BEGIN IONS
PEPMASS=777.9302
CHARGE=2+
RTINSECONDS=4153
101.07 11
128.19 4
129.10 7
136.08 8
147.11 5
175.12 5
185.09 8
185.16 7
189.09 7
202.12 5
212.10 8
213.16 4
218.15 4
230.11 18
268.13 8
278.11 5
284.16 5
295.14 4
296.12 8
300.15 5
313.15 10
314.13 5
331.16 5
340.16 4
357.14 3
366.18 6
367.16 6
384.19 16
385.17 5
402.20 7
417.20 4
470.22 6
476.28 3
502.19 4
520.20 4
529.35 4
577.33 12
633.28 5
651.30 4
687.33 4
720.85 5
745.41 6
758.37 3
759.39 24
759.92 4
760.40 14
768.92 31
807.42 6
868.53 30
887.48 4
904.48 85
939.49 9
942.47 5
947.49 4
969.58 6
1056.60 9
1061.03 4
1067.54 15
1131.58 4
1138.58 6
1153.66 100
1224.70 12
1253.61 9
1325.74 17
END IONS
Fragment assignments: 101.07: a1, 175.12: y1, 185.09: internal PS, 202.12: a2, 212.10: b2-H2O, 230.11: b2, 313.15: b3-H2O, 314.13: b3-NH3, 331.16: b3, 384.19: b4-H2O, 385.17: b4-NH3, 402.20: b4, 476.28: y8-H2O²⁺, 529.35: y4, 577.33: y10²⁺, 687.33: b7, 768.92: precursor-H2O²⁺, 868.53: y7, 969.58: y8, 1056.60: y9, 1153.66: y10, 1224.70: y11, 1325.74: y12
Best match: QTTAPSTPEILLQR - 99%
PTMs: none; Theoretical neutral mass: 1553.8413 Da; Intensity explained: 50%; Bond coverage: 8 of 13; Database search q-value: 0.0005; Neutral mass: 1553.846 Da; Residues the ladder does not order: Q1-T2, P8-I10, L11-Q13
Another precursor seems to contribute: TSIDAYPPYSIEAK, charge 2, m/z 777.89; its peaks: 147.11: y1, 189.09: b2, 218.15: y2, 417.20: b4, 651.30: b6, 807.42: y7, 904.48: y8, 1067.54: y9, 1138.58: y10, 1253.61: y11

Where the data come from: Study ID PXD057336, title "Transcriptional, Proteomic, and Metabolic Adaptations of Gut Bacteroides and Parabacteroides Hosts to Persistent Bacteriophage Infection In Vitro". Peptides were generated by digestion with trypsin. Mass spectrometer: Orbitrap Exploris 480. Fragmentation method: HCD.